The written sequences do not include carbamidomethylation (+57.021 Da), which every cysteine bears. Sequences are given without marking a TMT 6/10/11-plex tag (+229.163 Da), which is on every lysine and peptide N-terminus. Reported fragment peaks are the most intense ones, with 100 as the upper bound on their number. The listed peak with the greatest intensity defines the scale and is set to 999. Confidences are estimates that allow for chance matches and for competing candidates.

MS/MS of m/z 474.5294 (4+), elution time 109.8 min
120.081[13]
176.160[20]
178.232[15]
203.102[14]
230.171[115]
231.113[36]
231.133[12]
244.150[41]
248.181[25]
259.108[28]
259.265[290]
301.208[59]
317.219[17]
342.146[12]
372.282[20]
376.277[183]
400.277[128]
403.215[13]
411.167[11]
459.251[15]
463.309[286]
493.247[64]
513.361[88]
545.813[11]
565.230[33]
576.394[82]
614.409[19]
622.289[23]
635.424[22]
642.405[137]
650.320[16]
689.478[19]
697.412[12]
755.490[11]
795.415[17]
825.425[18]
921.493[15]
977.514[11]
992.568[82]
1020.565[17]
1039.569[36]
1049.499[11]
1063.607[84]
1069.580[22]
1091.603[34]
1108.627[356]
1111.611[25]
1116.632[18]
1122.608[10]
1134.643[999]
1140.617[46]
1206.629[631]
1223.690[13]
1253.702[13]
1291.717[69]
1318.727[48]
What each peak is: no assignments
Peptide candidates: no peptide assigned
Precursor neutral mass: 1894.088 Da

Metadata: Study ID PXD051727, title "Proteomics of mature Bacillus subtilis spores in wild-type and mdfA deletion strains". The sample is from Bacillus subtilis PY79. The sample: strain: PY79; material: mature spores; extract: high pH reversed-phase peptide fraction; fraction: 6. Digestion was done with trypsin. Measured on Orbitrap Fusion.